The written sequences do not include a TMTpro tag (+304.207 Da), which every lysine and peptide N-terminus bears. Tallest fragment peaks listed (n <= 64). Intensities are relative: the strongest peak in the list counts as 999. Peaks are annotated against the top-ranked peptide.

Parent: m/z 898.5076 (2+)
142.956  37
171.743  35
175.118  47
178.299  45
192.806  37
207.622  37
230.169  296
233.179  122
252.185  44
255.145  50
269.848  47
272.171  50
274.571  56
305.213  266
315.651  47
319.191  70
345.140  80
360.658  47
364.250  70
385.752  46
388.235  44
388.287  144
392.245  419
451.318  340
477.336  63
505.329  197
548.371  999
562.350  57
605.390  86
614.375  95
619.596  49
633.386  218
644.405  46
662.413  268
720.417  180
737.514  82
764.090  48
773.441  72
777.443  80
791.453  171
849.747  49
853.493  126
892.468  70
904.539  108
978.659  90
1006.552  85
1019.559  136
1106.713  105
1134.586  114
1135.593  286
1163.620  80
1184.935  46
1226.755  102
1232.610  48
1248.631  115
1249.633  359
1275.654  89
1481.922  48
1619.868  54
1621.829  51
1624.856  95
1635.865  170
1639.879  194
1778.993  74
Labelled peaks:
m/z 305.213: cleaved tag
m/z 364.250: a1+
m/z 392.245: b1+
m/z 451.318: y1+
m/z 477.336: a2+
m/z 505.329: b2+
m/z 548.371: y2+
m/z 605.390: a3+
m/z 633.386: b3+
m/z 644.405: y3-H2O+
m/z 662.413: y3+
m/z 720.417: b4+
m/z 773.441: b5-H2O+
m/z 777.443: y4+
m/z 791.453: b5+
m/z 892.468: y5+
m/z 904.539: b6+
m/z 1019.559: b7+
m/z 1134.586: b8+
m/z 1163.620: y8+
m/z 1248.631: b9+
Best candidate: SLQSALDDNPK [99%]
Modifications: only the fixed ones | Molecular formula: C65[13C]14H132N16[15N]4O26 | Theoretical neutral mass: 1794.9973 Da | Share of listed intensity explained: 52% | Cleavages seen: 10 of 10 | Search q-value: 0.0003 | Observed mass: 1795.001 Da | Residues the ladder does not order: none

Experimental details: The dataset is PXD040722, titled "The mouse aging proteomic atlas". The origin of the sample is Mus musculus. Recorded for this sample: strain: C57BL/6J; genotype: wild type; mixed in run: ages 6, 15, 24 and 30 months. Peptides were produced with trypsin as the protease. Instrument used: Orbitrap Fusion Lumos.